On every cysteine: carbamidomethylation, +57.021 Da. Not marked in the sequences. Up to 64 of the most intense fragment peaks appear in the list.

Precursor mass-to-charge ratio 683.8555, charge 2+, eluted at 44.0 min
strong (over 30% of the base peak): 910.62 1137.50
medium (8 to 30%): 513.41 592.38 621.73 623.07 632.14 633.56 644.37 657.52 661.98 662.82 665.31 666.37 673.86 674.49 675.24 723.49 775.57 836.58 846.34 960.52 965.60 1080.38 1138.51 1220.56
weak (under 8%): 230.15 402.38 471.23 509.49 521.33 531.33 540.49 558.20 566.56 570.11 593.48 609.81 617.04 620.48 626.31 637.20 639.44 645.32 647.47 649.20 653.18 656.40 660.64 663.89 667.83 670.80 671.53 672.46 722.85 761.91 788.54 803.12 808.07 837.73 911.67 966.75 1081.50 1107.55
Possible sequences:
1. TKGDEIMANFLK (0.99)
Modifications: none; Calculated monoisotopic mass: 1365.6962 Da; Mass error: +0.2 ppm; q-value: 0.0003; Source protein: Uncharacterized protein (Tb10.61.3130, Q388M0); Residues: 621-632
Assigned peaks:
| m/z | ion |
|---|---|
| 230.15 | b2 |
| 402.38 | b4 |
| 513.41 | b5-H2O |
| 521.33 | y4 |
| 531.33 | b5 |
| 592.38 | y5 |
| 593.48 | y5 isotope |
| 626.31 | b6-H2O |
| 633.56 | y11++ |
| 644.37 | b6 |
| 645.32 | b6 isotope |
| 675.24 | precursor-H2O++ |
| 723.49 | y6 |
| 775.57 | b7 |
| 836.58 | y7 |
| 837.73 | y7 isotope |
| 846.34 | b8 |
| 960.52 | b9 |
| 965.60 | y8 |
| 966.75 | y8 isotope |
| 1080.38 | y9 |
| 1081.50 | y9 isotope |
| 1107.55 | b10 |
| 1137.50 | y10 |
| 1138.51 | y10 isotope |
| 1220.56 | b11 |

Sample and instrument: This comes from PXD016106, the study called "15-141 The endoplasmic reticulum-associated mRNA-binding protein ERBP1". The biological source of the sample is Trypanosoma brucei. The protease here was trypsin. Instrument: LTQ Orbitrap, CID. Expect fragment mass errors of up to 0.5 m/z.